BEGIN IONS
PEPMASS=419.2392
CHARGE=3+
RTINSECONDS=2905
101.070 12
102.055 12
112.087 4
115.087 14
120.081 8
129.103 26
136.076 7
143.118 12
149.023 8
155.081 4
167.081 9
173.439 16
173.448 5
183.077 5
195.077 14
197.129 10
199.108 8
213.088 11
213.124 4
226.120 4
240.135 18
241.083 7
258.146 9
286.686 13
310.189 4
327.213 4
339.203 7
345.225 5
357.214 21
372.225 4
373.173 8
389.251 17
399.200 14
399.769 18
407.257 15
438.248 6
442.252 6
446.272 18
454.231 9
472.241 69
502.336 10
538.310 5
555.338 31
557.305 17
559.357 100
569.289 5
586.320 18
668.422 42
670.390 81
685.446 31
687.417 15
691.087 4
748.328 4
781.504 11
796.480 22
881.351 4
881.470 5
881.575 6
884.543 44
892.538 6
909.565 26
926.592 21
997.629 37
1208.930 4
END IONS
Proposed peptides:
1. KEVDPQGLRTI, probability 0.99
Modified residues: none | Molecular formula: C54H94N16O18 | Calculated mass: 1254.6932 Da | Explained intensity: 39% | Cleavages seen: 7 of 10 | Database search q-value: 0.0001 | Observed mass: 1254.696 Da
Fragment annotation: 101.070 (Imm-Q); 102.055 (Imm-E); 112.087 (Imm-R-NH3); 240.135 (b2-H2O); 258.146 (b2); 327.213 (int(GLR)); 339.203 (b3-H2O); 357.214 (b3); 372.225 (y3-NH3); 389.251 (y3); 454.231 (b4-H2O); 472.241 (b4); 502.336 (y4); 559.357 (y5); 569.289 (b5); 670.390 (y6-NH3); 687.417 (y6)

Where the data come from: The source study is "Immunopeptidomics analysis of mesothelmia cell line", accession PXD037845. Derived from Homo sapiens. HLA class I immunopeptidome of a patient-derived epithelioid mesothelioma cell line, explored to find candidate tumor antigens (cancer testis antigens, endogenous retrovirus-derived and modified peptides) for vaccines. HLA-I peptides were immunoprecipitated from one cell line and fractionated into 10 pooled RP-HPLC fractions, each analysed by LC-MS/MS. Note that the peptides were measured with no protease digestion. Note that the instrument was Orbitrap Fusion.